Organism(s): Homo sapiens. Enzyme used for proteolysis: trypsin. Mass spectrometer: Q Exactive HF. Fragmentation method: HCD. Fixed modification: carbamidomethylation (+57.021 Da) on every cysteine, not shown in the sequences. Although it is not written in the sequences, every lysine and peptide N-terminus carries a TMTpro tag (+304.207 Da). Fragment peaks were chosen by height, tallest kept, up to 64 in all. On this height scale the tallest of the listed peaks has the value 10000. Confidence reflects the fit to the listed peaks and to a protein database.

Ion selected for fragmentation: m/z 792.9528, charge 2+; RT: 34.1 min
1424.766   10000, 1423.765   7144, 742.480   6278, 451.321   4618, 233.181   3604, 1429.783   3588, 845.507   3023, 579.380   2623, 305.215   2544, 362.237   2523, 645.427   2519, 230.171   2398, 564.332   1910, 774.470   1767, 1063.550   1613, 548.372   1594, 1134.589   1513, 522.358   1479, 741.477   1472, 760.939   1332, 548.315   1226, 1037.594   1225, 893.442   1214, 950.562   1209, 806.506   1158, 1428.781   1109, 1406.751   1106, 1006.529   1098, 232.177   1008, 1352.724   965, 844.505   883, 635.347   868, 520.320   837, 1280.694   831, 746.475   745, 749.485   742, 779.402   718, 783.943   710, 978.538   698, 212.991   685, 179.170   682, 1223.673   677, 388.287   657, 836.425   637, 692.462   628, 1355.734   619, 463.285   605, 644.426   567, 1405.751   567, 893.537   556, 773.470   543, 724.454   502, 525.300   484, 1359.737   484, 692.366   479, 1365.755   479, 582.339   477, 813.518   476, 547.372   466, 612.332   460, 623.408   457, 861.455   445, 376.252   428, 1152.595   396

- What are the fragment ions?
  451.321 is y1+ +K | 522.358 is y2+ +A | 579.380 is y3+ +G | 692.462 is y4+ +L | 749.485 is y5+ +G | 806.506 is y6+ +G | 893.537 is y7+ +S | 950.562 is y8+ +G | 1037.594 is y9+ +S | 1223.673 is y10+ +W | 362.237 is b1+ +G | 548.315 is b2+ +W | 635.347 is b3+ +S | 692.366 is b4+ +G | 779.402 is b5+ +S | 836.425 is b6+ +G | 893.442 is b7+ +G | 1006.529 is b8+ +L | 1063.550 is b9+ +G | 1134.589 is b10+ +A | 520.320 is a2+ | 978.538 is a8+ | 783.943 is parent-H2O++ | 305.215 is tag ion

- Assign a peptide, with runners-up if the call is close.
  GWSGSGGLGAK (0.99)

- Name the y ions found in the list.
  y1, y2, y3, y4, y5, y6, y7, y8, y9 and y10.

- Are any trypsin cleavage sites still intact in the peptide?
  It has none.

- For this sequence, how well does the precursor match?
  m/z (calc) = 792.9531; error = -0.4 ppm.